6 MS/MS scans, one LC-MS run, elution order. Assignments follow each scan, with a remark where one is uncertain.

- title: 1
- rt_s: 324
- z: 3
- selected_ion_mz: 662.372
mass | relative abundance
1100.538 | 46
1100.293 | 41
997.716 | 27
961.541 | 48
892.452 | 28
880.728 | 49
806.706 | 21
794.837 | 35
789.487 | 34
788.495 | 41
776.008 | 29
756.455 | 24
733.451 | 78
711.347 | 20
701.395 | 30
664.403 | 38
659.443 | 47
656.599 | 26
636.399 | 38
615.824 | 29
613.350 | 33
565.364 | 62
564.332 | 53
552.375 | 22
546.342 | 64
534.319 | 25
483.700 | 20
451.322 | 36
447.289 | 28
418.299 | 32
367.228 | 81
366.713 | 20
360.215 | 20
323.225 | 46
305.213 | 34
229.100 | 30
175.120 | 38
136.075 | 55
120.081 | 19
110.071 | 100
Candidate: (+304.21)-SATVSSSVPMPAGGK(+304.21) selected as M+1, very likely
Matched intensity: 28% | Species: Homo sapiens
Identified fragments:
* 451.322 = y1
* 565.364 = y3
* 636.399 = y4
* 733.451 = y5
* 367.228 = y5^2
* 961.541 = y7
* 564.332 = b3
* 305.213 = whole tag

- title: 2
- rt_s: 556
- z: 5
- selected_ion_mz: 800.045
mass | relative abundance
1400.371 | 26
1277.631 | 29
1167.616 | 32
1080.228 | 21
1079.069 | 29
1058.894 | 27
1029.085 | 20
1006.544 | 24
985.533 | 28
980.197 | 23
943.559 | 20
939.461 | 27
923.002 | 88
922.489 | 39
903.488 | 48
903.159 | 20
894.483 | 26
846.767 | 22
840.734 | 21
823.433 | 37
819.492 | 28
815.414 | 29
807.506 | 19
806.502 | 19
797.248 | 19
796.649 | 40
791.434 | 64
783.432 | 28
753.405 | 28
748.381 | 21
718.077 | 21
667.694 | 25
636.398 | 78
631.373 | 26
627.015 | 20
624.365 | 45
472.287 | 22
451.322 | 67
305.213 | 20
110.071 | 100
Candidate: (+304.21)-GYVEEATLEDK(+304.21)PSQTTHIVFVVHGIGQK(+304.21) selected as M+1, very likely
Matched intensity: 46% | Species: Homo sapiens
Identified fragments:
* 451.322 = y1
* 636.398 = y3
* 806.502 = y5
* 943.559 = y6
* 472.287 = y6^2
* 819.492 = y12^2
* 718.077 = y17^3
* 624.365 = b3
* 753.405 = b4
* 1167.616 = b8
* 922.489 = b11^2
* 903.159 = b19^3
* 110.071 = immonium H
* 305.213 = whole tag
* 807.506 = y5 isotope
* 903.488 = b19^3 isotope

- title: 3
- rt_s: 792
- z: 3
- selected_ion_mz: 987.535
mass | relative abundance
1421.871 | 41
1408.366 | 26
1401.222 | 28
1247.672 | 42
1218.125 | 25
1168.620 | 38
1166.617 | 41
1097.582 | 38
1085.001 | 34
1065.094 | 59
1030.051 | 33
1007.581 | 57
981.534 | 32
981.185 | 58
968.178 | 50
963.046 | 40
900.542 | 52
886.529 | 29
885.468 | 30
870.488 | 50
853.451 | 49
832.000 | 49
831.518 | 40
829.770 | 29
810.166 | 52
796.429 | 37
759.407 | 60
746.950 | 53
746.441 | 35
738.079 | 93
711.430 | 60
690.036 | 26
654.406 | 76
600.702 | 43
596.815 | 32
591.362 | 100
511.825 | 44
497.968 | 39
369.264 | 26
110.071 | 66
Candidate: (+304.21)-K(+304.21)VADALTNAVAHVDDM(+15.99)PNALSAL, likely / (+304.21)-K(+304.21)VADALTNAVAHVDDMP(+15.99)NALSAL, long shot
Too few site-determining ions to place the modification firmly.
Identified fragments under the best match:
* 369.264 = b1^2
* 511.825 = b4^2
* 654.406 = b7^2
* 1421.871 = b8
* 711.430 = b8^2
* 746.950 = b9^2
* 832.000 = b11^2
* 900.542 = b12^2
* 1007.581 = b14^2
* 1065.094 = b15^2
* 981.534 = precursor-H2O^3
* 110.071 = immonium H

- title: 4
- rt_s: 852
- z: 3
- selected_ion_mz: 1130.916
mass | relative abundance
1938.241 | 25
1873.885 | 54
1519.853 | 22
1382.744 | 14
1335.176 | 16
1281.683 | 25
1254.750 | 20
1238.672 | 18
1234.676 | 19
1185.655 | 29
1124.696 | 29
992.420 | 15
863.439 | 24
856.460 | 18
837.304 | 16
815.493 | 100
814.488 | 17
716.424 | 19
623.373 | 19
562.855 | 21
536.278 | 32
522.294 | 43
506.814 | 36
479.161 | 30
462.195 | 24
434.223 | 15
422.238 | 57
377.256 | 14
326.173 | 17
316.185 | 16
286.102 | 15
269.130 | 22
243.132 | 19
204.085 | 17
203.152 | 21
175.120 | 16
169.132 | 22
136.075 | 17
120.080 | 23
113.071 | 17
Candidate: (+304.21)-NSLPVPVLETYNTC(+57.02)DTPPPLNNLTPYR selected as M+1, very likely
Matched intensity: 33% | Species: Homo sapiens
Identified fragments:
* 175.120 = y1
* 536.278 = y4
* 1281.683 = y11
* 1382.744 = y12
* 716.424 = b4
* 815.493 = b5
* 1124.696 = b8
* 316.185 = y5-H2O^2
* 422.238 = internal PPLN
* 136.075 = immonium Y

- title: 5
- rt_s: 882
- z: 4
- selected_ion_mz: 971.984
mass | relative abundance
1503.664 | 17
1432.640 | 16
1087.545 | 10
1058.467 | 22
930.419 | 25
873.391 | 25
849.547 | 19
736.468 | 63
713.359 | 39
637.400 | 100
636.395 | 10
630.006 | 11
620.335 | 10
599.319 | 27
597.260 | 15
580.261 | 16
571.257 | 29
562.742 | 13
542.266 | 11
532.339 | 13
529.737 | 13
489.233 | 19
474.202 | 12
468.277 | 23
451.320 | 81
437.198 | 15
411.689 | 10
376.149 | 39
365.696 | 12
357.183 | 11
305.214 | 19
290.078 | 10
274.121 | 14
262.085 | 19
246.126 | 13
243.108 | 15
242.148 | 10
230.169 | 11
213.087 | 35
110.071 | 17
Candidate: (+304.21)-YMNC(+57.02)GQTC(+57.02)IAPDYILC(+57.02)EASLQNQIVWK(+304.21) selected as M+1, very likely
Matched intensity: 74% | Species: Homo sapiens
Identified fragments:
* 451.320 = y1
* 637.400 = y2
* 736.468 = y3
* 849.547 = y4
* 468.277 = b1
* 599.319 = b2
* 713.359 = b3
* 873.391 = b4
* 930.419 = b5
* 1058.467 = b6
* 1432.640 = b9
* 1503.664 = b10
* 213.087 = internal PD
* 242.148 = internal LQ
* 243.108 = internal QN
* 246.126 = internal C(+57.02)I-CO
* 262.085 = internal TC(+57.02)
* 274.121 = internal C(+57.02)I
* 290.078 = internal C(+57.02)E
* 376.149 = internal PDY
* 474.202 = internal LC(+57.02)EA
* 489.233 = internal PDYI
* 305.214 = whole tag

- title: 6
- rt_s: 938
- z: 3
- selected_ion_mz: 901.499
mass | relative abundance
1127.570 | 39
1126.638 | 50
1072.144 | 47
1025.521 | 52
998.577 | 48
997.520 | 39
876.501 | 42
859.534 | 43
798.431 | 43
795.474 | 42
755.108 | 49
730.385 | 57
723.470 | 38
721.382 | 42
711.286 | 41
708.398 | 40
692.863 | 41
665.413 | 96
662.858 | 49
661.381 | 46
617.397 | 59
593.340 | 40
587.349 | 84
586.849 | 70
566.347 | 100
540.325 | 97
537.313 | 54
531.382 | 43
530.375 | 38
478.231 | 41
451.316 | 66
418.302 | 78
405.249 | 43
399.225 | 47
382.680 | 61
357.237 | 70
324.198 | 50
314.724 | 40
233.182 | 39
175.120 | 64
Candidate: (+304.21)-LQALQSQVEFLEQSMVDK(+304.21) selected as M+1, long shot / (+304.21)-LVVENVDVLTQMRTSFDK(+304.21), long shot
More than one peptide fits the precursor and some of the fragments.
Identified fragments under the best match:
* 451.316 = y1
* 566.347 = y2
* 665.413 = y3
* 418.302 = b1
* 617.397 = b3

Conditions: The sample derives from Homo sapiens. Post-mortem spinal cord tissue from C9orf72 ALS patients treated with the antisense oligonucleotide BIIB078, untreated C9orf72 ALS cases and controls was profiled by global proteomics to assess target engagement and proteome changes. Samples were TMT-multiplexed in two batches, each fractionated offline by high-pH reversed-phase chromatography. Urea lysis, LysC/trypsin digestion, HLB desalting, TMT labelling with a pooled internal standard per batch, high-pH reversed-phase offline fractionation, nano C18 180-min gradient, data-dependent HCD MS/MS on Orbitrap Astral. Experimental condition: run type: fraction series; material: spinal cord tissue; extract: high-pH reversed-phase peptide fraction; fraction: 06. Peptides were generated by digestion with trypsin. Mass spectrometer: Orbitrap Astral. Fragmentation method: HCD.